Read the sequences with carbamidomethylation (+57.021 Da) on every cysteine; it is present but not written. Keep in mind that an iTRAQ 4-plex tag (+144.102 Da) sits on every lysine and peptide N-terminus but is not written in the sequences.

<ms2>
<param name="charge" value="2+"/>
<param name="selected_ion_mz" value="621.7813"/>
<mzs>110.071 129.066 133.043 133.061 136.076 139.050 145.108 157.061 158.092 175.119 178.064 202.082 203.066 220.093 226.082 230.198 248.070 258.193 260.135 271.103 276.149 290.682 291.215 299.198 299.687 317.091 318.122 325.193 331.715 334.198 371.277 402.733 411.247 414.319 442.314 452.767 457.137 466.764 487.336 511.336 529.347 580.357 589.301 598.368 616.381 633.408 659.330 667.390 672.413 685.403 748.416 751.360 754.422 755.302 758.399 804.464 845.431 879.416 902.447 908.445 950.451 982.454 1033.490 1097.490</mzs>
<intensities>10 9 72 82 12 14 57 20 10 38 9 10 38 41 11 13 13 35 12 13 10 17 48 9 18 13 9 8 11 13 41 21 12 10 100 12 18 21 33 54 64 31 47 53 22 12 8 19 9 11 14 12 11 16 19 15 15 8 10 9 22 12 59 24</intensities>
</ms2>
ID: ILASSCCSSN
Match confidence: 0.98
Modified residues: only the fixed ones
Monoisotopic mass: 1241.5502 Da
Error: -1.7 ppm
Matched intensity: 47%
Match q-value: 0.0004
Species: Mus musculus
Cleavage: one end was not made by the enzyme
Explained peaks: {"imm C(cam)": 133.043, "y1": 133.061, "cleaved tag": 145.108, "y2-H2O": 202.082, "y2-NH3": 203.066, "y2": 220.093, "a1": 230.198, "b1": 258.193, "b2": 371.277, "a3": 414.319, "b3": 442.314, "b4-H2O": 511.336, "b4": 529.347, "b5-H2O": 598.368, "b5": 616.381, "b6-H2O": 758.399}

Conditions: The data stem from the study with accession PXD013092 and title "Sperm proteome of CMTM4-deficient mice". The sample derives from Mus musculus. Conditions of this sample: material: sperm; itraq mix: Cmtm4 knockout and wild type. The enzyme used for digestion was trypsin. Mass spectrometer: Q Exactive.